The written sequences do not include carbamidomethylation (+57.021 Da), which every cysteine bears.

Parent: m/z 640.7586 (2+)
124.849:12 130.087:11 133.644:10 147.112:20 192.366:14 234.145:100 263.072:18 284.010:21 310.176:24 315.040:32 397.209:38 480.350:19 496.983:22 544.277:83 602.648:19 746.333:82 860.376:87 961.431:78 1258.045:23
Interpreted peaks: 130.087 (y1-NH3), 147.112 (y1), 234.145 (y2), 263.072 (int(DM[Oxidation])), 397.209 (y3), 544.277 (y4), 746.333 (y6), 860.376 (y7), 961.431 (y8)
Candidate sequences:
- GDM[Oxidation]TNSDFYSK | firm, 99%
Modifications: oxidation on M3
Formula: C53H77N13O22S
Theoretical neutral mass: 1279.5027 Da
Precursor mass error: -0.0 ppm
Backbone bonds with an ion: 7 of 10
Source protein: Plasma membrane calcium-transporting ATPase 2 (ATP2B2, Q01814)
Residues: 2-12
Protein's organism: Homo sapiens
Observed mass: 1279.503 Da

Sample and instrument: The material is from Homo sapiens. Digestion was done with trypsin. MS/MS fragmentation: HCD.